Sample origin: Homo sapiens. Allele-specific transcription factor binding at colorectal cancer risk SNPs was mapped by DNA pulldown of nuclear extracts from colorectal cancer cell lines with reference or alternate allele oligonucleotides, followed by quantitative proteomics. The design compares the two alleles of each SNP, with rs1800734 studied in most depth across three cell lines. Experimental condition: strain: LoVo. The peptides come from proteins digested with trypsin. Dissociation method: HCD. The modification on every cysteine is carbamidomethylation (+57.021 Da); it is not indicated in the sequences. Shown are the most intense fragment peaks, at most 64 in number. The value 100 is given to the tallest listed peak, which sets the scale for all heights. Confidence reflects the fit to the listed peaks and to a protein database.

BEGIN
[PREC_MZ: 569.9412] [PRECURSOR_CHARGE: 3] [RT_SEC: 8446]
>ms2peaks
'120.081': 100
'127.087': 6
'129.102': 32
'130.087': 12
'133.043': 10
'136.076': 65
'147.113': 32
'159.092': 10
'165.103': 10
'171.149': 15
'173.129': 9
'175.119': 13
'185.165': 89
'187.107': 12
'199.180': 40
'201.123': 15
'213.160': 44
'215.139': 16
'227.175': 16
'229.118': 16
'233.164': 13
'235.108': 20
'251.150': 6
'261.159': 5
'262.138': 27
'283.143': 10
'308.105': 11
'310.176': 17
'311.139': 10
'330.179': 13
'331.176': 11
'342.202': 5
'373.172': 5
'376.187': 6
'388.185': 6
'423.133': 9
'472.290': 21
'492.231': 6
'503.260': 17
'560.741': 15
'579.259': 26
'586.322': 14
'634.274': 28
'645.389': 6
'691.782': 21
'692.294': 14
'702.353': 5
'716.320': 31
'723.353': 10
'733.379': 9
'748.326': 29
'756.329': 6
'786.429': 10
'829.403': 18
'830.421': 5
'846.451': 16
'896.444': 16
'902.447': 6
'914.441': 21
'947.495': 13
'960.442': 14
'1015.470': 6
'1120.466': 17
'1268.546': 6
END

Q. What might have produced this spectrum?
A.
1) VLLDFCMLHSTEDK, 0.99

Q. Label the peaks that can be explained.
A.
ion	m/z
imm(F)	120.081
y1-H2O	129.102
y1-NH3	130.087
imm(C(cam))	133.043
y1	147.113
a2	185.165
LL-CO internal	199.180
LD-CO internal	201.123
b2	213.160
LL internal	227.175
LD internal	229.118
LH internal	251.150
y2	262.138
FC internal	308.105
LLD internal	342.202
y3-H2O	373.172
LDF internal	376.187
DFC internal	423.133
y4	492.231
y9 2+	560.741
y5	579.259
y10 2+	634.274
y11 2+	691.782
y6	716.320
y12 2+	748.326
y7	829.403
y8	960.442
y9	1120.466

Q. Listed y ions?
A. y1, y2, y4, y5, y6, y7, y8, y9, y10, y11 and y12.